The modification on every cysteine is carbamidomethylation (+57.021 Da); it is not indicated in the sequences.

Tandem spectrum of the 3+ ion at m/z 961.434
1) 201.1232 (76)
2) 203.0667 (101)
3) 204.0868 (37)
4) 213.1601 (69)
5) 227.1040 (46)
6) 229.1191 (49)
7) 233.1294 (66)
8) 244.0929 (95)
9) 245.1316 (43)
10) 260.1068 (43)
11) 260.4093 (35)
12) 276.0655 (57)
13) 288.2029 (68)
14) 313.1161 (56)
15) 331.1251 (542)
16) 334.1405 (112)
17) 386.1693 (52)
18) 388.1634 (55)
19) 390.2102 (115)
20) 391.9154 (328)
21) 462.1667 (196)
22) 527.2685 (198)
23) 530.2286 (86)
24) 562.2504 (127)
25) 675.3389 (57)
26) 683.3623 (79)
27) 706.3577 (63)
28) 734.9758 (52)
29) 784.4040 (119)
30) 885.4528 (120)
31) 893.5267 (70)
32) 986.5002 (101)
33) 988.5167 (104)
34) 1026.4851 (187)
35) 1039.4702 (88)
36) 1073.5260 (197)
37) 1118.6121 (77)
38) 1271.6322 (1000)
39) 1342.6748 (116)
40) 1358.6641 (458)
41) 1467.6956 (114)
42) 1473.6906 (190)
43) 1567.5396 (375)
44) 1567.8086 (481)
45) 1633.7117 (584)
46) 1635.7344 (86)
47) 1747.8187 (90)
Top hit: SDQMIDLFDAICDSPTSTTTGVHSQR
Match probability: 99%
Could also be: none
Modified residues: only the fixed ones
Calculated monoisotopic mass: 2881.2858 Da
Protein match: Epsin 4/enthoprotin, putative (A0A3Q0KN75)
Organism: Schistosoma mansoni
Observed mass: 2881.280 Da
Peaks accounted for: 390.21: y3, 527.27: y4, 683.36: y6, 784.40: y7, 885.45: y8, 986.50: y9, 1073.53: y10, 1271.63: y12, 1358.66: y13, 1473.69: y14, 1633.71: y15, 203.07: b2, 331.13: b3, 462.17: b4, 313.12: b3-H2O, 201.12: int. ID-CO, 229.12: int. ID, 244.09: int. DQ, 245.13: int. MI, 260.11: int. QM, 276.07: int. CD, 334.14: int. FDA

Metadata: The sample was prepared from Schistosoma mansoni. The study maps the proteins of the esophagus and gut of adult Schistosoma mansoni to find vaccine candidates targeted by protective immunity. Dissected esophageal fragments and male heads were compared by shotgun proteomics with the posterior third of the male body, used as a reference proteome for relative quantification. Sample conditions: material: esophageal fragment; time: adult, 45 days after mouse infection. Peptides were produced with trypsin as the protease.